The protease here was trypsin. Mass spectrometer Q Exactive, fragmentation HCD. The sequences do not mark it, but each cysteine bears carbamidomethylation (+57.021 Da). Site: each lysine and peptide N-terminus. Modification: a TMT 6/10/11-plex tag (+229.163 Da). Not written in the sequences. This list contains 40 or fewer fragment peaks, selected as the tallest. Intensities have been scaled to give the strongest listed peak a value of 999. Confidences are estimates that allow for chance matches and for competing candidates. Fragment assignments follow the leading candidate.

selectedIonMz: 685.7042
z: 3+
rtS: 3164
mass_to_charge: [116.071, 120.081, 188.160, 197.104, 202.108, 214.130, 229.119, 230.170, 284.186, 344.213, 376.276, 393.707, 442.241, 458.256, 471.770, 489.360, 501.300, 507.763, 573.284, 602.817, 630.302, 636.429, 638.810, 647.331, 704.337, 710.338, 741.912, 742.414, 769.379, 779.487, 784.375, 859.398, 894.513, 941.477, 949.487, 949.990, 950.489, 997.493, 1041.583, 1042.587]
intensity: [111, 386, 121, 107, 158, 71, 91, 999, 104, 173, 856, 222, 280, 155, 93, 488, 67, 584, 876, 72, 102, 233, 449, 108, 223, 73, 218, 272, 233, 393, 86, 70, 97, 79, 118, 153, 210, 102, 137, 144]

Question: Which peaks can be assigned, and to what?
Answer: 376.276 = y1 +K, 489.360 = y2 +L, 636.429 = y3 +F, 779.487 = y4 +E[Methyl], 894.513 = y5 +D, 1041.583 = y6 +F, 741.912 = y10++, 344.213 = b1 +N, 458.256 = b2 +N, 573.284 = b3 +D, 630.302 = b4 +G, 393.707 = b5++ +R, 507.763 = b7++ +ID, 638.810 = b9++ +FD, 710.338 = b10++ +E[Methyl], 769.379 = b5-NH3, 997.493 = b7-NH3, 214.130 = internal GR, 229.119 = internal ID, 442.241 = internal DGRI, 120.081 = imm. F, 230.170 = tag ion, 742.414 = y10++ 13C, 1042.587 = y6 13C

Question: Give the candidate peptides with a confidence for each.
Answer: NNDGRIDFDE[Methyl]FLK (highly likely)

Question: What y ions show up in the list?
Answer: y1, y2, y3, y4, y5, y6 and y10.

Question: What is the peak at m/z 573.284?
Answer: m/z 573.284 is due to b3, that is, the first 3 residues (NND), charge 1+.

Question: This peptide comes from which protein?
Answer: Troponin C, skeletal muscle (Tnnc2, P20801), residues 142 to 154.